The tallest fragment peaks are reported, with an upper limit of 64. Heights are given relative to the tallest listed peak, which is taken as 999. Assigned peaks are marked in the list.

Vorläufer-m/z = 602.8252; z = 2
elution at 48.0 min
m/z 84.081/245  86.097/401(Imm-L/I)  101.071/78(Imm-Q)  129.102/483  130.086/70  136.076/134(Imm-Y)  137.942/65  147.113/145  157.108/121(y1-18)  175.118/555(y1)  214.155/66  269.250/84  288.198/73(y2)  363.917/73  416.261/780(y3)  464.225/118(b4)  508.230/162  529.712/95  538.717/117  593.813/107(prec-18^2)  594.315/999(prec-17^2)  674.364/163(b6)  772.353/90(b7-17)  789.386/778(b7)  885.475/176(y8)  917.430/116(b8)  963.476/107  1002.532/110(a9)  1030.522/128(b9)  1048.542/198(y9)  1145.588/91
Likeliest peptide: RYGSPIDQIR
Match confidence: 99%
Modified residues: none
Molecular formula: C52H85N17O16
Monoisotopic mass: 1203.6360 Da
Share of listed intensity explained: 74%
Source protein: Spore cortex lytic enzyme (BATR1942_00375, A0ABN3Z4V8)
Protein's organism: Bacillus atrophaeus

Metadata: The sample was obtained from Bacillus atrophaeus ATCC 9372. Sample details: strain: ATCC 9372; material: spores; extract: SDS-PAGE single band, trypsin digest. The protein sample was treated with trypsin for digestion. Instrument for these spectra: Q Exactive HF.